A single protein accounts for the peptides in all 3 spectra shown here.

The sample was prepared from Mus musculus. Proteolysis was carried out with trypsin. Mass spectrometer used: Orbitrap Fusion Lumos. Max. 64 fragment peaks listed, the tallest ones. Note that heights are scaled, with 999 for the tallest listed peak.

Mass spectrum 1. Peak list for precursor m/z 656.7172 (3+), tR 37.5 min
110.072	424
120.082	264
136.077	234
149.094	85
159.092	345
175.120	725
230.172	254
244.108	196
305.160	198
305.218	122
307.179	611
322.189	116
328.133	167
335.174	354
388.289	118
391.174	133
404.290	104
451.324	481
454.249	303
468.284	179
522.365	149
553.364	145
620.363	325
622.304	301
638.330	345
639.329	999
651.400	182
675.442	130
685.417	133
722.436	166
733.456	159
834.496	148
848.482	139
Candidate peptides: {"[TMTpro]-VSELTGQVQAAEK[TMTpro]": "high, 99%"}
Peaks accounted for:
whole tag	305.218
b1	404.290
y1	451.324
b3	620.363
y3	651.400
y4	722.436
b4	733.456
b5	834.496

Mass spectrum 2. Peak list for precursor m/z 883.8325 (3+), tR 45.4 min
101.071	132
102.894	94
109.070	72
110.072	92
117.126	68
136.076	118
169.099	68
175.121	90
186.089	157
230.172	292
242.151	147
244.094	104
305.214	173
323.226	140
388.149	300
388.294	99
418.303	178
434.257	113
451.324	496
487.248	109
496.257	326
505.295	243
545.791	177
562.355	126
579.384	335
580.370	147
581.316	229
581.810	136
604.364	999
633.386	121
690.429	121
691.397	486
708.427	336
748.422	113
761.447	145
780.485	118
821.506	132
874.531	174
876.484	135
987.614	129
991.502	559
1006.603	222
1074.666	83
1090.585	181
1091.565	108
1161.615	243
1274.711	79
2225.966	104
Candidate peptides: {"[TMTpro]-EAVSGQDVALAGLQGQLEQK[TMTpro]": "high, 99%"}
Peaks accounted for:
imm. Q	101.071
int(GQ)	186.089
int(LQ)	242.151
int(QD)	244.094
whole tag	305.214
int(SGQD)	388.149
b1	434.257
y1	451.324
b2	505.295
y2-NH3	562.355
y2	579.384
b3	604.364
y3-H2O	690.429
b4	691.397
y3	708.427
b5	748.422
y4	821.506
b6	876.484
b7	991.502
y6	1006.603
b8	1090.585
b9	1161.615
b10	1274.711

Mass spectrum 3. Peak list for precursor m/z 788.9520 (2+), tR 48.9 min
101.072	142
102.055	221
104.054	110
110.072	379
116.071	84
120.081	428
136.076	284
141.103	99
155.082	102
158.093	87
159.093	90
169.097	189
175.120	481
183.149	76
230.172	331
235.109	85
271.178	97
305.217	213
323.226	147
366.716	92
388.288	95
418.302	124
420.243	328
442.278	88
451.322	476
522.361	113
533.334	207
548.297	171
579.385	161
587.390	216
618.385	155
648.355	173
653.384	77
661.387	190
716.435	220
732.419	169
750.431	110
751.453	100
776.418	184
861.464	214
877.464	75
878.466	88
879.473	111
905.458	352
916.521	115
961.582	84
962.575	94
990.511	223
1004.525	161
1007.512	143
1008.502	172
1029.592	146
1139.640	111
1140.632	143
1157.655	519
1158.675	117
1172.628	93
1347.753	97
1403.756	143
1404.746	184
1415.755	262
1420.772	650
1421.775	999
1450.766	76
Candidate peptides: {"[TMTpro]-DQLAEELSVLR": "high, 99%"}
Peaks accounted for:
imm. Q	101.072
imm. E	102.055
y1-NH3	158.093
y1	175.120
y2-NH3	271.178
whole tag	305.217
b1	420.243
b2	548.297
y5	587.390
b3	661.387
y6	716.435
b4	732.419
b5	861.464
y8	916.521
b6	990.511
y9	1029.592
y10-H2O	1139.640
y10-NH3	1140.632
y10	1157.655
b8-H2O	1172.628

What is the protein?
Golgin subfamily A member 4 (Golga4, Q91VW5).